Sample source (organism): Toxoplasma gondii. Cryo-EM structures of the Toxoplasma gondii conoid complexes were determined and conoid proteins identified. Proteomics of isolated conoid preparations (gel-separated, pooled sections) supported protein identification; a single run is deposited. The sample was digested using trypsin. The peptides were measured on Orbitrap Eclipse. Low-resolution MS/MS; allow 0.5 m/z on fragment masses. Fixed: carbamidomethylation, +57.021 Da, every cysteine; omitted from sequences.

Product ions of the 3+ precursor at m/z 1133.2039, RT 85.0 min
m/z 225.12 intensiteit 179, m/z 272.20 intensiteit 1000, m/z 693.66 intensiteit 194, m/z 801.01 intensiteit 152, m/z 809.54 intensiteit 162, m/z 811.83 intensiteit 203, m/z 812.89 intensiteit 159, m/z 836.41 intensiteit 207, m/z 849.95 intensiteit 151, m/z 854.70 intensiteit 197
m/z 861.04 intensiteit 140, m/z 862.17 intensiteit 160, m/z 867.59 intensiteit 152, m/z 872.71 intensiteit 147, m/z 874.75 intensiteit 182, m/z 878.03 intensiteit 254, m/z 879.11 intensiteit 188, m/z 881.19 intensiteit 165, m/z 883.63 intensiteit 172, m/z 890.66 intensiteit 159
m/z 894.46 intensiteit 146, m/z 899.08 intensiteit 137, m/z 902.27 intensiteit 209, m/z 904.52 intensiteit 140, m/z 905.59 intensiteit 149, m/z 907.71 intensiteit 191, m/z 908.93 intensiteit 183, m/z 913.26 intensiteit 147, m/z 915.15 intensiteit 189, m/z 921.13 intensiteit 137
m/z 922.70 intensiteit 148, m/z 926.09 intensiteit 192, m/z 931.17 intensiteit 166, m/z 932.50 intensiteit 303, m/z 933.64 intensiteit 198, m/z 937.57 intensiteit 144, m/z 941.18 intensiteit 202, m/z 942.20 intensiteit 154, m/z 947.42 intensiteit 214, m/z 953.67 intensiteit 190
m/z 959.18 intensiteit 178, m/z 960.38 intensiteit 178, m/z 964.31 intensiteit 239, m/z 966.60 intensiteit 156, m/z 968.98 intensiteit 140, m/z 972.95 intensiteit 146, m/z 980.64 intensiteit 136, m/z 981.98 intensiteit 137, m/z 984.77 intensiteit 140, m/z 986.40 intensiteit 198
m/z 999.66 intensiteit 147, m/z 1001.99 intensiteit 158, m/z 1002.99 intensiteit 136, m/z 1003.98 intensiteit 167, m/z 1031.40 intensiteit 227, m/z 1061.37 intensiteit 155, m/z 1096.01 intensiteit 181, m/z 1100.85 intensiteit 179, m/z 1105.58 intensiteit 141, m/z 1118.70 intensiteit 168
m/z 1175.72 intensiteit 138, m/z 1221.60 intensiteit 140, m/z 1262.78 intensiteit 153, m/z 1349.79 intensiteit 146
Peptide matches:
1. LQASPSAGTWTDVASSVYVQSSGSVQCAVSDPR, 90%
Modifications: only the fixed ones | Elemental formula: C143H225N41O53S | Calculated monoisotopic mass: 3396.5892 Da | Matched intensity: 23% | Backbone bonds with an ion: 8 of 32 | Species: Toxoplasma gondii | Measured neutral mass: 3396.590 Da
Peak assignments: 272.20: y2 +PR; 932.50: y8; 1031.40: y9 +V; 1118.70: y10 +S; 1175.72: y11 +G; 1262.78: y12 +S; 1349.79: y13 +S; 999.66: b10; 225.12: b2-NH3; 933.64: y8 isotope